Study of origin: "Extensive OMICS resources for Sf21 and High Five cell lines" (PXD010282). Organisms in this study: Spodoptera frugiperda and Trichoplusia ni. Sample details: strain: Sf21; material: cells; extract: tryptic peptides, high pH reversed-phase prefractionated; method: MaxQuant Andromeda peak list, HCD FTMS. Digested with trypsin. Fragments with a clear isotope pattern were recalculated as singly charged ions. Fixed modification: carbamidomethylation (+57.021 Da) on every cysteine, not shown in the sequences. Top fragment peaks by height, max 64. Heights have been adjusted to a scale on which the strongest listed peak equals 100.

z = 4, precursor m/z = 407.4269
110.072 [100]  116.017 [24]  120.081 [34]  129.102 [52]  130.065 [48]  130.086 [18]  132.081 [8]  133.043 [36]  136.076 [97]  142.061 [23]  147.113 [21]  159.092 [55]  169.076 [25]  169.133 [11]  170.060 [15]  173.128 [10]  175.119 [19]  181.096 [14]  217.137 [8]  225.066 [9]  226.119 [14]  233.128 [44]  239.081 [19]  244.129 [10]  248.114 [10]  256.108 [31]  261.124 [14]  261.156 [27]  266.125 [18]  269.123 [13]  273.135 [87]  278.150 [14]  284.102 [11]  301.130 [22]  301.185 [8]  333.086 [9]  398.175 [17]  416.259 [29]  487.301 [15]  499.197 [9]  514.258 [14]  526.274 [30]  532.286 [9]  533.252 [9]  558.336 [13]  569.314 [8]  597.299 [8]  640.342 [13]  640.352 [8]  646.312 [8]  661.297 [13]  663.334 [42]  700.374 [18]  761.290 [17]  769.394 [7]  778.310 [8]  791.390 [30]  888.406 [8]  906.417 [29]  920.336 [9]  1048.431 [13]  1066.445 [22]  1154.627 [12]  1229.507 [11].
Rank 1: NWPYCDGAHGAHNK
Match confidence: 99%
Chemical formula: C70H95N23O21S; Bonds covered: 9 of 13; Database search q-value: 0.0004; Order not fixed by the main ion series: N1-W2, G7-A8, G10-H12
Peaks accounted for: imm(H) at 110.072 | y1-18 at 129.102 | y1-17 at 130.086 | imm(C(cam)) at 133.043 | imm(Y) at 136.076 | y1 at 147.113 | imm(W) at 159.092 | int. PY-28 at 233.128 | y2-17 at 244.129 | int. PY at 261.124 | y2 at 261.156 | int. GAH at 266.125 | a2 at 273.135 | b2-17 at 284.102 | b2 at 301.130 | int. CDG at 333.086 | y5 at 526.274 | y6-17 at 646.312 | y6 at 663.334 | y8 at 791.390 | y9-18 at 888.406 | y9 at 906.417 | y10-18 at 1048.431 | y10 at 1066.445 | y11 at 1229.507